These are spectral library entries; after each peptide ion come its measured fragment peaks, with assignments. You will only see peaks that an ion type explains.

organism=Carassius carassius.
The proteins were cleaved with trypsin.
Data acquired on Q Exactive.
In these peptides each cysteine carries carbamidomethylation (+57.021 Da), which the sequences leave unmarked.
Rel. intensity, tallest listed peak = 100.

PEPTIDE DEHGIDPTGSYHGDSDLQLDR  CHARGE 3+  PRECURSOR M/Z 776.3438
175.119 4 y1
364.123 2 b3-H2O
382.135 7 b3
423.196 3 internal HGID
439.158 5 b4
524.248 1 a5
534.231 1 b5-H2O
552.242 4 b5
644.373 5 y5
667.267 9 b6
846.434 4 y7
961.450 3 y8
1009.423 1 b10
1018.479 25 y9
1155.542 16 y10
1318.598 1 y11
1660.749 53 y15
1775.771 14 y16
1888.866 3 y17
2082.945 33 y19
2327.009 100 parent
Confidence in the match: 99%